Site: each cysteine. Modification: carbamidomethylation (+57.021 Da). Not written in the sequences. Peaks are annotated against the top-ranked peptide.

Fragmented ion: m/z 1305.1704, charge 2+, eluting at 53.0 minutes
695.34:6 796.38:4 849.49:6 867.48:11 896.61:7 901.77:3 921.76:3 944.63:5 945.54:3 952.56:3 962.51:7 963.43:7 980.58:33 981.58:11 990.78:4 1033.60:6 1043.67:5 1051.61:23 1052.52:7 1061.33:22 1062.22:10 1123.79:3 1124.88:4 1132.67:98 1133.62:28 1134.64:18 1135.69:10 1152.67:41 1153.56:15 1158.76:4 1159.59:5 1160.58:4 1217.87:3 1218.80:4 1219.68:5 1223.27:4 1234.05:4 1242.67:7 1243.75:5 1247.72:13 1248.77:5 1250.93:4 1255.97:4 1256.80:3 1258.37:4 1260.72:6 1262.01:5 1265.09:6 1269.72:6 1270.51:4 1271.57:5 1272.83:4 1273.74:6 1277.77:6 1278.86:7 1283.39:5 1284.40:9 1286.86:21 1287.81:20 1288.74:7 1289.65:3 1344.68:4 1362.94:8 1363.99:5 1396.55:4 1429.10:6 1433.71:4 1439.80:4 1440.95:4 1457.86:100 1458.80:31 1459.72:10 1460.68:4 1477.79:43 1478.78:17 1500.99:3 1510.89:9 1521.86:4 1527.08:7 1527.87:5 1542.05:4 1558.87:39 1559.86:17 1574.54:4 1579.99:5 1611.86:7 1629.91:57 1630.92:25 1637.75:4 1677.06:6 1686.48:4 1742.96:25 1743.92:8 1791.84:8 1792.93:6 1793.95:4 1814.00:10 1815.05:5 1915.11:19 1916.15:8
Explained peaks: y11 (1132.67), y12 +D (1247.72), y14 +PL (1457.86), y15 +T (1558.87), y16 +A (1629.91), y17 +I (1742.96), y18 +A (1814.00), y19 +T (1915.11), b6 (695.34), b7 +T (796.38), b8 +A (867.48), b9 +I (980.58), b10 +A (1051.61), b11 +T (1152.67), b14 +PLD (1477.79), y14-H2O (1439.80), y16-H2O (1611.86), b8-H2O (849.49), b9-H2O (962.51), b10-H2O (1033.60), b13-H2O (1344.68), a9 (952.56), b9 iso1 (981.58), b10 iso1 (1052.52), y11 iso1 (1133.62), b11 iso1 (1153.56), y12 iso1 (1248.77), y14-H2O iso1 (1440.95), y14 iso1 (1458.80), b14 iso1 (1478.78), y15 iso1 (1559.86), y16 iso1 (1630.92), y17 iso1 (1743.92), y18 iso1 (1815.05), y19 iso1 (1916.15)
Top hit: GHTNWVTAIATPLDPSSNTLLSASR
Conf.: 0.90
Next best: none
PTMs: none; Calculated monoisotopic mass: 2608.3245 Da; Intensity explained: 65%; Backbone bonds with an ion: 8 of 24; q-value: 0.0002; Protein's organism: Chlamydomonas reinhardtii

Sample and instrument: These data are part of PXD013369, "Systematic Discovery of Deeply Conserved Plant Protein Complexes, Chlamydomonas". Derived from Chlamydomonas reinhardtii. Proteins were digested with trypsin. Fragmentation method: CID. Expect fragment mass errors of up to 0.5 m/z.